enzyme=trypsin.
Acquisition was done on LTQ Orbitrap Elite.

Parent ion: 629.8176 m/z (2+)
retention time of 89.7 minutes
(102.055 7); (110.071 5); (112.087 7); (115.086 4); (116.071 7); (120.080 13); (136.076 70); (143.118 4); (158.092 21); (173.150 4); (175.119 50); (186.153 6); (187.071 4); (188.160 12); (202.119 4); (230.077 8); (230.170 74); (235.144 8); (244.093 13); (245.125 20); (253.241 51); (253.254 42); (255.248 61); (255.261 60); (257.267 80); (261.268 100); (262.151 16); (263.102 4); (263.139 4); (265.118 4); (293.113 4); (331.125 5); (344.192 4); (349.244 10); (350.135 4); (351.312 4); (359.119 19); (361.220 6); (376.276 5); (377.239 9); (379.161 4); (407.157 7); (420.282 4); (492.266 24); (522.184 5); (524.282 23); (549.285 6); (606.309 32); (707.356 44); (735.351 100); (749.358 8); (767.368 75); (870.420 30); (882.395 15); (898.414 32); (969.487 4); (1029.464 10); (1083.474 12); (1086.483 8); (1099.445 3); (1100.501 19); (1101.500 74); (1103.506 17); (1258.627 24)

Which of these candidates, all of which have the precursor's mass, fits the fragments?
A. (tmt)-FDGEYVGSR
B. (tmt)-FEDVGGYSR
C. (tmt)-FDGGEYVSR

Choice C, (tmt)-FDGGEYVSR.

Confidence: 99%
Fragment matches: y1 (175.119) | y2 (262.151) | y3 (361.220) | y4 (524.282) | y7 (767.368) | y8 (882.395) | b1 (377.239) | b2 (492.266) | b3 (549.285) | b4 (606.309) | b5 (735.351) | b6 (898.414) | y1-NH3 (158.092) | y2-NH3 (245.125) | y3-NH3 (344.192) | y7-H2O (749.358) | a1 (349.244) | a5 (707.356) | a6 (870.420) | prec (1258.627) | int(DGG) (230.077) | int(GGE) (244.093) | int(GEY) (350.135) | int(DGGE) (359.119) | int(GGEY) (407.157) | imm. E (102.055) | imm. R-NH3 (112.087) | imm. F (120.080) | imm. Y (136.076) | cleaved tag (230.170)